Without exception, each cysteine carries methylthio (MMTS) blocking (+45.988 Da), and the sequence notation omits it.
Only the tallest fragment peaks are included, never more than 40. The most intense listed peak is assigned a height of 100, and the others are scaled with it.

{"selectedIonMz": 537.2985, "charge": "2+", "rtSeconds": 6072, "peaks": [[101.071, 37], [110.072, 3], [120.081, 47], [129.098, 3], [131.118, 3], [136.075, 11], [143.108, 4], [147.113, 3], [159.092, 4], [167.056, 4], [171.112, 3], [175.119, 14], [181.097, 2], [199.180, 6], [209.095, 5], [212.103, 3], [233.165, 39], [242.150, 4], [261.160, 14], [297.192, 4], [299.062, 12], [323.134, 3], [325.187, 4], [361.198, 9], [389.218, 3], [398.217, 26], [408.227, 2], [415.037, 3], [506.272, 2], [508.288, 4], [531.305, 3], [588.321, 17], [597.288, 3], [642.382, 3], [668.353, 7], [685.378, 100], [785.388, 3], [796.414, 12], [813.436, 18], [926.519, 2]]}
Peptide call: FLQPGGLWR
Probability correct: 0.99
PTMs: none | Chemical formula: C52H76N14O11 | Monoisotopic mass: 1072.5818 Da | Mass error: +0.6 ppm | Intensity explained: 76% | Cleavages seen: 7 of 8 | Order not shown by the fragments: G6-L7
What each peak is:
101.071 Q immonium
120.081 F immonium
159.092 W immonium
171.112 internal GL
175.119 y1
212.103 internal PGG
233.165 a2
242.150 internal LQ
261.160 b2
325.187 internal PGGL
361.198 y2
389.218 b3
531.305 y4
588.321 y5
668.353 y6-NH3
685.378 y6
796.414 y7-NH3
813.436 y7
926.519 y8

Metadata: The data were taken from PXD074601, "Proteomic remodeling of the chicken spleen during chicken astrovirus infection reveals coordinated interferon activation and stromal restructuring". The sample comes from Gallus gallus. Conditions of this sample: strain: specific-pathogen-free White Leghorn; material: spleen; time: 4 days post-infection. Proteins were subjected to digestion with trypsin. The peptides were measured on Q Exactive.